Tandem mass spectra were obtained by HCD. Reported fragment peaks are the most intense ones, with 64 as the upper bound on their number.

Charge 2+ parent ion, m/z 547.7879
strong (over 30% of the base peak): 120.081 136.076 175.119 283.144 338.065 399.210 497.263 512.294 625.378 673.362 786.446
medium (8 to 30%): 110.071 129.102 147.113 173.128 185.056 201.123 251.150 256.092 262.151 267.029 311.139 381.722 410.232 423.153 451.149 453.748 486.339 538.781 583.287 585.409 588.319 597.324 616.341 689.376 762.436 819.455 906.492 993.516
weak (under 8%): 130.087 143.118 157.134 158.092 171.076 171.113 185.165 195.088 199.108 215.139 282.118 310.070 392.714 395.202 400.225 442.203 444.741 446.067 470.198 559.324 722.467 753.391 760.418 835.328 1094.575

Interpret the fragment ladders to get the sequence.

A neutral mass of 1093.561 Da follows from the precursor at m/z 547.7879 with charge 2+.

y series read C-terminus first; origin at water plus a proton (19.018):
y1 175.119: +156.101 = R
y2 262.151: +87.032 = S
y3 399.210: +137.059 = H
y4 512.294: +113.084 = L/I
y5 625.378: +113.084 = L/I
y6 762.436: +137.058 = H
y7 819.455: +57.019 = G
y8 906.492: +87.037 = S
y9 993.516: +87.024 = S
Mass difference, last y ion to MH+: 101.05 = T

b ladder (N-terminus first), start = proton (1.007):
b? 470.198: +469.191 = a gap that this step does not resolve
b? 583.287: +113.089 = L/I

Result: TSSGHLLHSR, 1093.563 Da (calculated). The ladders do not distinguish L from I.

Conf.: high
Labelled peaks: 175.119 (y1), 262.151 (y2), 399.210 (y3), 512.294 (y4), 625.378 (y5), 762.436 (y6), 381.722 (y6^2), 819.455 (y7), 410.232 (y7^2), 906.492 (y8), 453.748 (y8^2), 993.516 (y9), 497.263 (y9^2), 470.198 (b5), 583.287 (b6), 158.092 (y1-NH3), 444.741 (y8-H2O^2), 171.076 (b2-H2O), 442.203 (a5), 538.781 (p-H2O^2), 1094.575 (p), 195.088 (int. GH), 251.150 (int. HL), 282.118 (int. SGH), 395.202 (int. SGHL), 110.071 (immonium H)